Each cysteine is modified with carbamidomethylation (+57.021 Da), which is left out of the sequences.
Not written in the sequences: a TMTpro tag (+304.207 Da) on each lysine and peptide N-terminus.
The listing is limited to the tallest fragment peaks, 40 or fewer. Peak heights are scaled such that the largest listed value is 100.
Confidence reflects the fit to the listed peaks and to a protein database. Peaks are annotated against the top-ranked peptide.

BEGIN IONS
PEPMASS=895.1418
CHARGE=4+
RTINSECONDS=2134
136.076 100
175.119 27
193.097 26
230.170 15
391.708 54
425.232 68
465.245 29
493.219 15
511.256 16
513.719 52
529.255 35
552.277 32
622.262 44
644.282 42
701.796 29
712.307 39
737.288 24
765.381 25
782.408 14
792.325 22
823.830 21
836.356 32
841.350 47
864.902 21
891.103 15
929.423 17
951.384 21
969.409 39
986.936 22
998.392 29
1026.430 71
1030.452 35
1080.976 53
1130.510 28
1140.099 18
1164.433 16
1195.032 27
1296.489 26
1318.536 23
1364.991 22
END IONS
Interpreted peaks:
imm Y 136.076
b6 1026.430
y16^2 1080.976
b4 841.350
y5 622.262
b3 712.307
b5 969.409
y15^2 1030.452
y7 836.356
b2 552.277
b1 465.245
y17^2 1130.510
y1 175.119
y18^2 1195.032
y11 1296.489
y6 737.288
b8 1318.536
y14^2 986.936
y12^2 864.902
y8 951.384
y13^2 929.423
y4 493.219
Putative peptide: CSCEQGYEVTSDEKGCQDVDECASR
Conf.: 99%
Other possibilities: none
Chemical formula: C129[13C]14H227N37[15N]4O57S4; Monoisotopic mass: 3576.5358 Da; Precursor error: +0.6 ppm; Matched intensity: 60%; Backbone bonds with an ion: 20 of 24; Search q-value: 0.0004; Protein: Latent-transforming growth factor beta-binding protein 2 (LTBP2, Q14767); Location: 1034-1058; Measured neutral mass: 3576.538 Da; Order not shown by the fragments: G15-Q17, C22-S24

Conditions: The sample was sourced from Homo sapiens. Digestion of the proteins employed trypsin. The peptide ions were fragmented by HCD; the mass spectrometer was Orbitrap Ascend.